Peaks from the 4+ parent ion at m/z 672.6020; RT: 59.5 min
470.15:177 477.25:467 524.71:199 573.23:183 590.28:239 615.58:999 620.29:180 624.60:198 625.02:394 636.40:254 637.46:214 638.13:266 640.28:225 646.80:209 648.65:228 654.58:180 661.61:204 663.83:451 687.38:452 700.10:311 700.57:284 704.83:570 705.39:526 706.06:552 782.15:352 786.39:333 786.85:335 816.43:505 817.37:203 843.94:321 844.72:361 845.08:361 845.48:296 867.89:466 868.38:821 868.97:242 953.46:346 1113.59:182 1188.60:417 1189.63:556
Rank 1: [TMTpro]-VGESVERPLHYYHENVEGLR [near certain, 99%]
PTMs: a TMTpro tag on the N-terminus | Error: +0.0 ppm | Share of listed intensity explained: 39% | Protein: UDP-glucose 4-epimerase (KY5_3152, A0A291Q8P1) | Position in protein: 79-98 | Residues the ladder does not order: V1-E3, S4-V5, E6-L9, V16-R20
Explained peaks: 868.38 (b(12)++) | 704.83 (b(10)++) | 816.43 (y(7)) | 477.25 (y(8)++) | 687.38 (y(6)) | 625.02 (b(13)+++) | 953.46 (y(8)) | 786.85 (b(11)++) | 638.13 (y(15)+++) | 636.40 (b(9)++) | 590.28 (b(3)) | 640.28 (y(10)++) | 817.37 (y(7) iso1) | 524.71 (b(11)+++) | 573.23 (y(5))

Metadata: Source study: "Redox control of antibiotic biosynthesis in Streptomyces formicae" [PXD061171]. The material is from Streptomyces formicae. The digesting enzyme was trypsin. Fragmentation was carried out by CID, with Orbitrap Eclipse as the instrument. Low-resolution MS/MS; allow 0.5 m/z on fragment masses.